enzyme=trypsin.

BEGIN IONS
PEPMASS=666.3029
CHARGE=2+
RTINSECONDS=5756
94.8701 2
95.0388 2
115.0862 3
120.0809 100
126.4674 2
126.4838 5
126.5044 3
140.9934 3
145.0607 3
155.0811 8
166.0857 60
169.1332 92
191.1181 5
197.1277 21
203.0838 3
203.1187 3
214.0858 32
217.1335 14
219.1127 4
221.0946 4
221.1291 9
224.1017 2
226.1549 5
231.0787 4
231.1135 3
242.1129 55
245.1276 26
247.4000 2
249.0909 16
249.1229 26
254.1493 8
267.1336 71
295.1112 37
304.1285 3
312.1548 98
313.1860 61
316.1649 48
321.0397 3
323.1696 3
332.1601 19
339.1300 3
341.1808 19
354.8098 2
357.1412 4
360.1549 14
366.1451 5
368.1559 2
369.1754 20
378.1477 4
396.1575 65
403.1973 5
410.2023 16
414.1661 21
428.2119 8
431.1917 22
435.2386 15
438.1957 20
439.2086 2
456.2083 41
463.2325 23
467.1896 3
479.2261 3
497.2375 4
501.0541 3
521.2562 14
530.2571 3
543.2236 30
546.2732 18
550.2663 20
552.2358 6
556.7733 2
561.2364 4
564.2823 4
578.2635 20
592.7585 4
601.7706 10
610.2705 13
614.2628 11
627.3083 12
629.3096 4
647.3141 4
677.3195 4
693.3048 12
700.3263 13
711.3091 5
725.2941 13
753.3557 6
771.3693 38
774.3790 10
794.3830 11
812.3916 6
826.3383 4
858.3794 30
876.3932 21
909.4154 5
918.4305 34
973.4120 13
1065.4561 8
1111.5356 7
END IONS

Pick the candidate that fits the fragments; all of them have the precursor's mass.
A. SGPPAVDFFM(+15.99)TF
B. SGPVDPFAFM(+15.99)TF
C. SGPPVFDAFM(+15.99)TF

Answer: B

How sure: 99%
What each peak is:
- y1, 166.0857
- y2, 267.1336
- y3, 414.1661
- y4, 561.2364
- y7, 876.3932
- b2, 145.0607
- b3, 242.1129
- b4, 341.1808
- b5, 456.2083
- b7, 700.3263
- b8, 771.3693
- b9, 918.4305
- b10, 1065.4561
- y2-H2O, 249.1229
- y3-H2O, 396.1575
- y4-CH4SO, 497.2375
- y4-H2O, 543.2236
- y5-H2O, 614.2628
- y7-CH4SO, 812.3916
- y7-H2O, 858.3794
- y8-H2O, 973.4120
- b3-H2O, 224.1017
- b4-H2O, 323.1696
- b5-H2O, 438.1957
- b8-H2O, 753.3557
- a4, 313.1860
- a5, 428.2119
- internal GP, 155.0811
- internal PV-CO, 169.1332
- internal FA-CO, 191.1181
- internal PV, 197.1277
- internal PF-CO, 217.1335
- internal FA, 219.1127
- internal M(+15.99)T-CO, 221.0946
- internal M(+15.99)T-H2O, 231.0787
- internal PF, 245.1276
- internal M(+15.99)T, 249.0909
- internal GPV, 254.1493
- internal FM(+15.99), 295.1112
- internal PVD, 312.1548
- internal PFA, 316.1649
- internal DPF, 360.1549
- internal AFM(+15.99), 366.1451
- internal GPVD, 369.1754
- internal DPFA, 431.1917
- internal PFAF, 463.2325
- internal PFAFM(+15.99), 610.2705
- internal PVDPFA, 627.3083
- immonium F, 120.0809